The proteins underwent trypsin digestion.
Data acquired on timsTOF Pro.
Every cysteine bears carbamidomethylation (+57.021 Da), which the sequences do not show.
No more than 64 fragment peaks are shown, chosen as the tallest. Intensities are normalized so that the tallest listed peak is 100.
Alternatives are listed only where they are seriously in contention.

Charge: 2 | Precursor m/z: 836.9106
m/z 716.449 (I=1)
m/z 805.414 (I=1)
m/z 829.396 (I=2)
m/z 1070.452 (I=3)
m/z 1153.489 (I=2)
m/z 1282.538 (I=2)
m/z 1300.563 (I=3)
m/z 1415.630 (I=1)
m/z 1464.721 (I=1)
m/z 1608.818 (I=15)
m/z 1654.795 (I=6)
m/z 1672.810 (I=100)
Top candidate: HAEQENM[Oxidation]TLTELIK, probability 90%
Elemental formula: C70H117N19O26S
Calculated mass: 1671.8138 Da
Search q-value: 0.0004
Order not shown by the fragments: H1-A2, E3-T8, T10-E11, L12-K14
Assigned peaks:
m/z 716.449 (I=1) [y6]
m/z 805.414 (I=1) [none]
m/z 829.396 (I=2) [none]
m/z 1070.452 (I=3) [b9]
m/z 1153.489 (I=2) [b10-18]
m/z 1282.538 (I=2) [b11-18]
m/z 1300.563 (I=3) [b11]
m/z 1415.630 (I=1) [none]
m/z 1464.721 (I=1) [y12]
m/z 1608.818 (I=15) [none]
m/z 1654.795 (I=6) [none]
m/z 1672.810 (I=100) [parent]